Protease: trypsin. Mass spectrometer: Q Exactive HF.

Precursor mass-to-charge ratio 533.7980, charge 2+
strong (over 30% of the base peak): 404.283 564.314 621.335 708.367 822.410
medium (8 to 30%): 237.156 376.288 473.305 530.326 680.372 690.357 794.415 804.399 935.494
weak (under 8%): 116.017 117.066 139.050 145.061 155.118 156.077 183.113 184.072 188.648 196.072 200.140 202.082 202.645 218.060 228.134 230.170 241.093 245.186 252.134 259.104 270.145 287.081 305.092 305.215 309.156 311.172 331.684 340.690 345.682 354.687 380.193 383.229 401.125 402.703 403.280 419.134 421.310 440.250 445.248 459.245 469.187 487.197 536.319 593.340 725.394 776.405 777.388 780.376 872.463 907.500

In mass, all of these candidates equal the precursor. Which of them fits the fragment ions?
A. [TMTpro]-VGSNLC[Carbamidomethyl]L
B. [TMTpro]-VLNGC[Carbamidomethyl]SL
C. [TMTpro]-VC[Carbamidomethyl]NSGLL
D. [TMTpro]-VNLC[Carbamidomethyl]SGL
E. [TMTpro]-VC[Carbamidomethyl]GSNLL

Pick E, [TMTpro]-VC[Carbamidomethyl]GSNLL.

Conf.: high, 98%
Peak annotations: [(117.066, "internal GS-28"), (145.061, "internal GS"), (184.072, "internal SN-18"), (200.140, "internal NL-28"), (202.082, "internal SN"), (218.060, "internal C[Carbamidomethyl]G"), (228.134, "internal NL"), (241.093, "internal GSN-18"), (245.186, "y2"), (259.104, "internal GSN"), (287.081, "internal C[Carbamidomethyl]GS-18"), (305.092, "internal C[Carbamidomethyl]GS"), (305.215, "tag ion"), (376.288, "a1"), (404.283, "b1"), (419.134, "internal C[Carbamidomethyl]GSN"), (536.319, "a2"), (564.314, "b2"), (593.340, "a3"), (621.335, "b3"), (680.372, "a4"), (690.357, "b4-18"), (708.367, "b4"), (794.415, "a5"), (804.399, "b5-18"), (822.410, "b5"), (907.500, "a6"), (935.494, "b6")]